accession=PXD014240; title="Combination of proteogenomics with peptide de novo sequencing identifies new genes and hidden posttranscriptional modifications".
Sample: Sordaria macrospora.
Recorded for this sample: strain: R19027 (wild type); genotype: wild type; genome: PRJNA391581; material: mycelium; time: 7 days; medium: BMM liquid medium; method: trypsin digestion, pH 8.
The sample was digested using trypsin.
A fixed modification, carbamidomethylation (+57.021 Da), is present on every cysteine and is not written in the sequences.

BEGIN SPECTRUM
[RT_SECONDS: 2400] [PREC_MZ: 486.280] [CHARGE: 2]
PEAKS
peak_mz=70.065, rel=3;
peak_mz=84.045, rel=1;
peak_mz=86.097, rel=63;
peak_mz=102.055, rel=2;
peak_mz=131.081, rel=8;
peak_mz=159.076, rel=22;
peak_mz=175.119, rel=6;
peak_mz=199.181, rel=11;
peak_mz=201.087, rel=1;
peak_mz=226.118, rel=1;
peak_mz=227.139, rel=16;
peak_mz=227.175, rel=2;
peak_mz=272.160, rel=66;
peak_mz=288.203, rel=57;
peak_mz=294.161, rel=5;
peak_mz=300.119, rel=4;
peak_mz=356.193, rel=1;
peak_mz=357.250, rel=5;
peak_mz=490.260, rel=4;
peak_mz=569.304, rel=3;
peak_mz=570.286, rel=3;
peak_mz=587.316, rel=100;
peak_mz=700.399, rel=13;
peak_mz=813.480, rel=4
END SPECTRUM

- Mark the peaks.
  587.316 → y5
272.160 → b3
86.097 → imm(L/I)
288.203 → y2
159.076 → b2
700.399 → y6
199.181 → LI-CO internal
131.081 → a2
175.119 → y1
294.161 → y5^2
813.480 → y7
490.260 → y4
300.119 → PSD internal
70.065 → imm(P)
569.304 → y5-H2O
570.286 → y5-NH3
227.175 → LI internal

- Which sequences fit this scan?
  SALIPSDIR
How sure: near certain

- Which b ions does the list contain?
  b2 and b3.

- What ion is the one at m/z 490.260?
  The ion y4 accounts for m/z 490.260: the last 4 residues (SDIR), charge 1+.